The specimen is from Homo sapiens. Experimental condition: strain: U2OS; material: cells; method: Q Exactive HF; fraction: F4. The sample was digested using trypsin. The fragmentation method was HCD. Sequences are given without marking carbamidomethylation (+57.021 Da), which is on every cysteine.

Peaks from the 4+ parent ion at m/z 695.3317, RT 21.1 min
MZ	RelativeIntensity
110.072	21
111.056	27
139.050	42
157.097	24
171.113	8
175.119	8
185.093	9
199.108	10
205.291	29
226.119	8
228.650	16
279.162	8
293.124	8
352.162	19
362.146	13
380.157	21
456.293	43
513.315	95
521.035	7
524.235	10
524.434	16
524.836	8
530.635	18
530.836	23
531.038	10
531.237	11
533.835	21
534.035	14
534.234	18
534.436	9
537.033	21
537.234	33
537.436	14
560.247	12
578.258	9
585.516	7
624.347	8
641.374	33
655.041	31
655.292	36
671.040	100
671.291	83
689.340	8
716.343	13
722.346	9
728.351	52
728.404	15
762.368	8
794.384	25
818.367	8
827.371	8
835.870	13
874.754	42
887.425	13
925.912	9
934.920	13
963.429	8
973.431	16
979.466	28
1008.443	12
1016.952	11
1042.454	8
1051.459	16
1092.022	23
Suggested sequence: [+42.0106]-GGGPSPTPGAPSPSHHGSAGGGGGSSQGPALR
Confidence in the match: 90%
PTMs: acetylation on the N-terminus; Formula: C114H176N40O42; Theoretical neutral mass: 2777.2866 Da; Precursor mass error: +4.0 ppm; Bond coverage: 11 of 31; Protein match: SH3 and multiple ankyrin repeat domains protein 1 (SHANK1, Q9Y566); Residues: 1052-1083; Taxon: Homo sapiens; Observed mass: 2777.298 Da
Peaks accounted for:
y_1 175.12
y_4 456.29
y_4++ 228.65
y_5 513.32
y_6 641.37
y_7 728.40
y_20++ 887.43
y_22++ 979.47
y_25++ 1092.02
y_25+++ 728.35
y_27+++ 794.38
y_30+++ 874.75
b_24+++ 655.29
y_6-NH3 624.35
b_2-H2O 139.05
b_4-H2O 293.12
b_5-H2O 380.16
b_7-H2O 578.26
b_24-H2O++ 973.43
b_25-H2O++ 1016.95
internal PS-CO 157.10
internal PT-CO 171.11
internal PS 185.09
internal PT 199.11
internal PGA 226.12
immonium H 110.07